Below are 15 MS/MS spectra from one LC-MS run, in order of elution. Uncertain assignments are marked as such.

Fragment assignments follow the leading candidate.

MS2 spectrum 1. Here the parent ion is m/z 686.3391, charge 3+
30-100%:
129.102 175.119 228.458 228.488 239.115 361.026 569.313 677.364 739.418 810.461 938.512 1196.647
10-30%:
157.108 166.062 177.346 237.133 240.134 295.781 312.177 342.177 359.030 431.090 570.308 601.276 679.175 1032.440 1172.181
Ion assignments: 175.119 is y(1); 739.418 is y(7); 810.461 is y(8); 938.512 is y(10); 569.313 is y(5); 342.177 is b(6)-H2O 2+; 312.177 is y(2); 157.108 is y(1)-H2O
Rank 1: REAEKSEDSSGAAGLSGLHR
How sure: high
Elemental formula: C82H137N29O33
Backbone bonds with an ion: 6 of 19
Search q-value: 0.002

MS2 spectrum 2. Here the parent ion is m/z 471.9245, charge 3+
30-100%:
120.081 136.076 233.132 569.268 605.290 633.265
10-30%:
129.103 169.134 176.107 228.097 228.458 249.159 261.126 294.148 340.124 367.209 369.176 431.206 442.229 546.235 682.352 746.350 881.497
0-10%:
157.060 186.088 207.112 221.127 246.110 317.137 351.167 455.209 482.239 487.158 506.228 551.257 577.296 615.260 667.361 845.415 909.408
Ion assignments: 120.081 is imm F; 881.497 is y(7); 667.361 is y(5); 221.127 is a(2)
Rank 1: FTNAVTLQQHVR
How sure: low
Another precursor seems to contribute: M[+15.9949]LSSAYISDHM[+15.9949]K [z=3] - 261.126 is b(2); 294.148 is y(2); 431.206 is y(3); 506.228 is b(5); 546.235 is y(4); 633.265 is y(5); 746.350 is y(6); 909.408 is y(7)

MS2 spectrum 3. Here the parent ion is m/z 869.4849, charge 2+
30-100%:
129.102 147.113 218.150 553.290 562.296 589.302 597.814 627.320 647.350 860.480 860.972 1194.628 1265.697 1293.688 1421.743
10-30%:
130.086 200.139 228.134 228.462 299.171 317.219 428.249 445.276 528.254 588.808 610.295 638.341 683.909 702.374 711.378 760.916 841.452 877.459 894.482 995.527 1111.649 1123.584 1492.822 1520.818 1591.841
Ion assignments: 597.814 is b(11) 2+; 860.972 is p-NH3 2+; 1293.688 is b(12); 860.480 is p-H2O 2+; 218.150 is y(2); 1265.697 is a(12); 627.320 is b(5); 129.102 is y(1)-H2O; 589.302 is b(11)-NH3 2+; 562.296 is b(10) 2+; 1421.743 is b(13); 553.290 is b(10)-H2O 2+; 647.350 is b(12) 2+; 1194.628 is b(11); 147.113 is y(1); 317.219 is y(3); 711.378 is b(13) 2+; 588.808 is b(11)-H2O 2+; 894.482 is b(8); 445.276 is y(4); 1111.649 is y(11); 1520.818 is b(14); 702.374 is b(13)-H2O 2+; 1492.822 is a(14); 995.527 is b(9); 428.249 is y(4)-NH3; 1123.584 is b(10); 228.134 is int(VQ); 299.171 is int(QAV); 130.086 is y(1)-NH3; 683.909 is y(13) 2+; 200.139 is y(2)-H2O; 610.295 is b(5)-NH3; 528.254 is b(4); 760.916 is b(14) 2+; 1591.841 is b(15); 638.341 is b(12)-H2O 2+; 877.459 is b(8)-NH3
Rank 1: QQDRVPGLTQAVQVAK
How sure: very high
Elemental formula: C74H128N24O24
Backbone bonds with an ion: 11 of 15
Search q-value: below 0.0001

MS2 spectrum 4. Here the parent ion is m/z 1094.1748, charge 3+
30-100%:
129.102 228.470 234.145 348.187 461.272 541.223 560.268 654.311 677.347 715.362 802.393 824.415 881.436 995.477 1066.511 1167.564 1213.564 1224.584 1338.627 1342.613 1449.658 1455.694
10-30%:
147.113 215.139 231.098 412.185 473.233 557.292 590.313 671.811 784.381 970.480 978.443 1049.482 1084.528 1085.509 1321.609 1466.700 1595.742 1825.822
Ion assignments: 348.187 is y(3); 995.477 is y(9); 1066.511 is y(10); 1224.584 is y(12); 802.393 is b(8); 677.347 is y(6); 881.436 is y(8); 1338.627 is y(13); 461.272 is y(4); 129.102 is y(1)-H2O; 1342.613 is b(13); 234.145 is y(2); 1455.694 is b(14); 715.362 is b(7); 1167.564 is y(11); 541.223 is int(PANEE); 824.415 is y(7); 654.311 is int(PANEEI); 1449.658 is y(14)-NH3; 1213.564 is b(12); 590.313 is y(5); 231.098 is int(TE); 1595.742 is y(15); 784.381 is b(8)-H2O; 671.811 is b(13) 2+; 970.480 is b(10); 1466.700 is y(14); 1084.528 is b(11); 147.113 is y(1); 412.185 is int(PANE); 1321.609 is y(13)-NH3; 978.443 is y(9)-NH3; 215.139 is a(2); 1825.822 is y(17); 557.292 is b(5); 1049.482 is y(10)-NH3
Rank 1: LEKGESASPANEEITEEQNGTANGFSEINSK
How sure: very high
Elemental formula: C135H214N38O57
Backbone bonds with an ion: 23 of 30
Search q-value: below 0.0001

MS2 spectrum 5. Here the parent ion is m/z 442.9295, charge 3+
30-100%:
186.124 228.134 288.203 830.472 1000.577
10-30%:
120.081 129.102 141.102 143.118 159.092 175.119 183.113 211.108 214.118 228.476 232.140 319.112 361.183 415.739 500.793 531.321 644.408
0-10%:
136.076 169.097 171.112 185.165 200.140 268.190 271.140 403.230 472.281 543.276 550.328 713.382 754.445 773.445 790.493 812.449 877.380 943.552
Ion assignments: 288.203 is y(2); 830.472 is y(7); 186.124 is int(NV-CO); 228.134 is b(2); 1000.577 is y(9); 143.118 is int(GI-CO); 500.793 is y(9) 2+; 415.739 is y(7) 2+; 644.408 is y(5); 175.119 is y(1); 214.118 is int(NV); 531.321 is y(4); 211.108 is b(2)-NH3; 403.230 is y(3); 550.328 is y(10) 2+; 200.140 is a(2); 271.140 is int(NVG); 171.112 is int(GI); 773.445 is y(6); 943.552 is y(8); 472.281 is y(8) 2+
Rank 1: INVGIGEIKDIR
How sure: very high
Elemental formula: C58H103N17O18
Backbone bonds with an ion: 10 of 11
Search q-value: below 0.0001

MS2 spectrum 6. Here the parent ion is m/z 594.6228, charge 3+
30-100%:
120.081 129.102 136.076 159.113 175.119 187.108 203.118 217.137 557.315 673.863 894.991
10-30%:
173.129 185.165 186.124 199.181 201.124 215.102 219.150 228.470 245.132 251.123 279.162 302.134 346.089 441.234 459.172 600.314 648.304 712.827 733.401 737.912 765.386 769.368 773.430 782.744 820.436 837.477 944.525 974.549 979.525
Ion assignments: 120.081 is imm F; 217.137 is a(2); 136.076 is imm Y; 175.119 is y(1); 557.315 is y(4); 769.368 is y(12) 2+; 245.132 is b(2); 712.827 is y(11) 2+; 279.162 is y(4) 2+; 648.304 is y(10) 2+
Rank 1: MLIEFYESPDPERR
How sure: high
Elemental formula: C79H120N20O25S
Backbone bonds with an ion: 5 of 13
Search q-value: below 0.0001

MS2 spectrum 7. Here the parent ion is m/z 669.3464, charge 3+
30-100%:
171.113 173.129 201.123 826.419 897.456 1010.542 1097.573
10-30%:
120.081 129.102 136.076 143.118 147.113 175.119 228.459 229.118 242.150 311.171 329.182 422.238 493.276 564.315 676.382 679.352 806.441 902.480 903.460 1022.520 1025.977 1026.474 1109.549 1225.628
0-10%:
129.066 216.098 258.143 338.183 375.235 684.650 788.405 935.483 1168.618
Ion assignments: 201.123 is b(2); 173.129 is a(2); 129.102 is y(1)-H2O; 903.460 is y(15) 2+; 147.113 is y(1); 258.143 is b(3)
Rank 1: SIGSLLENPHWGPWERK
How sure: low
Another precursor seems to contribute: LGASLAFNNIYR [z=2] - 171.113 is b(2); 175.119 is y(1); 242.150 is b(3); 329.182 is b(4); 338.183 is y(2); 679.352 is y(5); 826.419 is y(6); 897.456 is y(7); 1010.542 is y(8); 1097.573 is y(9); 1168.618 is y(10); 1225.628 is y(11)

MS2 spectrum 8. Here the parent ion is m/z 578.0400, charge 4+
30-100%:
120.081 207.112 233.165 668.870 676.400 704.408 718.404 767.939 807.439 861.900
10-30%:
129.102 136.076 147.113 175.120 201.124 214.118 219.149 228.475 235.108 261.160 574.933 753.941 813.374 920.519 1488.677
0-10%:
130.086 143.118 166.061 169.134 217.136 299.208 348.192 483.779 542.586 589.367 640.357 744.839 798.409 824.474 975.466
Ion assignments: 120.081 is imm F; 233.165 is a(2); 861.900 is y(14) 2+; 129.102 is y(1)-H2O; 136.076 is imm Y; 261.160 is b(2); 574.933 is y(14) 3+; 147.113 is y(1); 813.374 is y(13) 2+; 1488.677 is y(12); 214.118 is int(VGG); 542.586 is y(13) 3+; 744.839 is y(12) 2+; 130.086 is y(1)-NH3; 975.466 is y(17) 2+
Rank 1: IFVGGIPHNCGETELREYFK
How sure: high
Elemental formula: C105H157N27O30S
Backbone bonds with an ion: 6 of 19
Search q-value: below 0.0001
Another precursor seems to contribute: SFIMSSTLIR [z=2] - 175.120 is y(1); 235.108 is b(2); 348.192 is b(3); 589.367 is y(5); 676.400 is y(6); 807.439 is y(7); 920.519 is y(8)

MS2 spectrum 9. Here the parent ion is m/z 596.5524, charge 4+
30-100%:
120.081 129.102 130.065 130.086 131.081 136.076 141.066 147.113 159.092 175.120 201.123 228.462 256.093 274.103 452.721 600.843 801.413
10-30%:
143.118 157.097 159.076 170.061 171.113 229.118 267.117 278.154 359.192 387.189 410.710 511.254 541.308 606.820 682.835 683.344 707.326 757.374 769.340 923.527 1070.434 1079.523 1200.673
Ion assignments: 129.102 is y(1)-H2O; 159.092 is imm W; 600.843 is y(11) 2+; 147.113 is y(1); 256.093 is int(SGE-H2O); 274.103 is int(SGE); 130.086 is y(1)-NH3; 278.154 is y(2); 143.118 is a(2); 757.374 is y(21) 3+; 171.113 is b(2); 1200.673 is y(11)
Rank 1: LGGEAHSMVWDPSGERLAVLMK
How sure: low

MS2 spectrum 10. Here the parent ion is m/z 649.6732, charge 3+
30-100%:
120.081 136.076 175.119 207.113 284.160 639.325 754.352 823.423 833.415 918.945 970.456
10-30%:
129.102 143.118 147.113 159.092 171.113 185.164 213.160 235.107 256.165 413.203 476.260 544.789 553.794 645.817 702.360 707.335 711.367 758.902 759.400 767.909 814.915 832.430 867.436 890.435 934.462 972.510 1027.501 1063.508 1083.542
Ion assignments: 175.119 is y(1); 284.160 is b(3); 136.076 is imm Y; 823.423 is b(8)-H2O; 702.360 is y(12)-H2O 2+; 759.400 is y(13)-NH3 2+; 413.203 is b(4); 758.902 is y(13)-H2O 2+; 256.165 is a(3); 645.817 is y(11)-H2O 2+; 544.789 is y(9)-H2O 2+; 711.367 is y(12) 2+; 832.430 is y(14) 2+; 767.909 is y(13) 2+; 553.794 is y(9) 2+
Rank 1: [+42.0106]-AGLELLSDQGYRVDGRR
How sure: high
Elemental formula: C82H135N27O28
Backbone bonds with an ion: 5 of 16
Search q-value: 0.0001
Another precursor seems to contribute: LGNPTRSEDLLDYGPFR [z=3] - 171.113 is b(2); 476.260 is y(4); 639.325 is y(5); 754.352 is y(6); 867.436 is y(7); 970.456 is b(9); 1083.542 is b(10)

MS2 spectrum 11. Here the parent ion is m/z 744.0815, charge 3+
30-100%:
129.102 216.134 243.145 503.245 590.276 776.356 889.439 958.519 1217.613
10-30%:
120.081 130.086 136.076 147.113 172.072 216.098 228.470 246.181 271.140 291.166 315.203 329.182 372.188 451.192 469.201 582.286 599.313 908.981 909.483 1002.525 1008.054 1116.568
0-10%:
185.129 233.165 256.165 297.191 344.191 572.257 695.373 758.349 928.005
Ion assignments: 129.102 is y(1)-H2O; 958.519 is y(17) 2+; 216.134 is b(2); 1008.054 is y(18) 2+; 120.081 is imm F; 147.113 is y(1); 909.483 is y(16) 2+ iso1; 908.981 is y(16) 2+; 315.203 is b(3); 130.086 is y(1)-NH3; 246.181 is y(2); 297.191 is b(3)-H2O
Rank 1: SKVVNDEEVVRVPLAFAMVK
How sure: high
Elemental formula: C100H168N26O29S
Backbone bonds with an ion: 5 of 19
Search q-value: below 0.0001
Another precursor seems to contribute: GGGVTNLLWSPDGSK [z=2] - 172.072 is b(3); 271.140 is b(4); 291.166 is y(3); 372.188 is b(5); 503.245 is y(5); 590.276 is y(6); 599.313 is b(7); 776.356 is y(7); 889.439 is y(8); 1002.525 is y(9); 1116.568 is y(10); 1217.613 is y(11)

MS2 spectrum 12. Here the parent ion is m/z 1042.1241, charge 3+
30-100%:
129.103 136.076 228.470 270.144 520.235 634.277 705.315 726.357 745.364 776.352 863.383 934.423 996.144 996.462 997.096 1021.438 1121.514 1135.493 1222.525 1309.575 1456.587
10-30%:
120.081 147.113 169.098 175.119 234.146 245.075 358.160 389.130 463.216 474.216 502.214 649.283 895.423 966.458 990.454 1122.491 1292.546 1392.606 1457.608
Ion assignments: 863.383 is y(9); 520.235 is y(5); 634.277 is y(6); 705.315 is y(7); 934.423 is y(10); 1456.587 is y(15); 776.352 is y(8); 1222.525 is y(13); 129.103 is y(1)-H2O; 1135.493 is y(12); 502.214 is b(5); 245.075 is int(DE); 120.081 is imm F; 234.146 is y(2); 474.216 is a(5); 389.130 is b(4); 649.283 is b(6); 358.160 is int(DEL); 463.216 is y(4); 1292.546 is y(14)-NH3; 147.113 is y(1)
Rank 1: GSDELFSTCVTNGPFIM[+15.9949]SSNSASAANGNDSK
How sure: very high
Elemental formula: C127H198N36O52S2
Backbone bonds with an ion: 15 of 30
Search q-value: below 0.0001

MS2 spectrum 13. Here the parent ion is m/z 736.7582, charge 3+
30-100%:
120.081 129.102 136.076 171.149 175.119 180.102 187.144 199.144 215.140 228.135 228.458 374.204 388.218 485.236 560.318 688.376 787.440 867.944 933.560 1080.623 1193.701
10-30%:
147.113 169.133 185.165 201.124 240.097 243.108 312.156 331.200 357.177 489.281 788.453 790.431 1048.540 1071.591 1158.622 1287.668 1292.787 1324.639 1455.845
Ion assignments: 171.149 is a(2); 136.076 is imm Y; 199.144 is b(2); 120.081 is imm F; 388.218 is y(4); 1193.701 is y(10); 129.102 is y(1)-H2O; 1080.623 is y(9); 933.560 is y(8); 1292.787 is y(11); 1455.845 is y(12); 147.113 is y(1)
Rank 1: VVLNQQAYVLFYLRIPGSK
How sure: high
Elemental formula: C105H166N26O26
Backbone bonds with an ion: 8 of 18
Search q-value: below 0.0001

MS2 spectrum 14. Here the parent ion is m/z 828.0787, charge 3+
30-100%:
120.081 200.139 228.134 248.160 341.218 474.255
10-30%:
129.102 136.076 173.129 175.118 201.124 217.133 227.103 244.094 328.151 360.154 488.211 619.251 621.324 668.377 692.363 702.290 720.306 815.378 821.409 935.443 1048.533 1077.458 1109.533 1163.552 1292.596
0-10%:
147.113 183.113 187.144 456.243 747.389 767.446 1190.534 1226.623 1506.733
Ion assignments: 120.081 is imm F; 1109.533 is y(9); 136.076 is imm Y; 1163.552 is y(20) 2+; 175.118 is y(1); 668.377 is b(6); 767.446 is b(7); 1226.623 is b(11)
Rank 1: RATPIEVLCENFPEEMATYLR
How sure: high
Elemental formula: C109H172N28O34S2
Backbone bonds with an ion: 6 of 20
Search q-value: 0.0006

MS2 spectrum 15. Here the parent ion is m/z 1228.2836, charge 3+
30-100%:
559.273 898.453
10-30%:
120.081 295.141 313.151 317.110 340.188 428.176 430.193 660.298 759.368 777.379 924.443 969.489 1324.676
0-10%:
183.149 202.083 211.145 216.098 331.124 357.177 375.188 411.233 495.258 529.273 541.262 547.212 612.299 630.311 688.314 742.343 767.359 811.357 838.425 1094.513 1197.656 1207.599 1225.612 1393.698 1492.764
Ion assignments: 559.273 is y(5); 898.453 is y(8); 428.176 is int(PSQD); 759.368 is b(7)-H2O; 430.193 is b(4); 340.188 is int(PLE); 777.379 is b(7); 313.151 is int(PSQ); 969.489 is y(9); 317.110 is b(3); 295.141 is int(PSQ-H2O); 120.081 is imm F; 216.098 is int(SQ); 202.083 is b(2); 211.145 is int(PL); 612.299 is b(6)-H2O; 688.314 is y(6); 630.311 is b(6); 375.188 is y(3); 183.149 is int(PL-CO); 357.177 is y(3)-H2O; 541.262 is y(5)-H2O; 331.124 is int(SQD)
Rank 1: NSDLVTFPPESGASGQLSTLVSVGQLEAPLEPSQDL
How sure: high
Elemental formula: C160H256N40O59
Backbone bonds with an ion: 10 of 35
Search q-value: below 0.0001

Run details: Sample species: Homo sapiens. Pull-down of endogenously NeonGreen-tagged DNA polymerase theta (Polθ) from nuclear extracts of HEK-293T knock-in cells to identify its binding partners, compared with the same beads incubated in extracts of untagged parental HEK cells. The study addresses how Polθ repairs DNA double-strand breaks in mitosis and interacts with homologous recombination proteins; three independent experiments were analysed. The sample: strain: HEK-293T; material: nuclear extract; extract: mNeonGreen-Trap immunoprecipitation. Proteolysis: trypsin. Instrument: Orbitrap Exploris 480; fragmentation: HCD.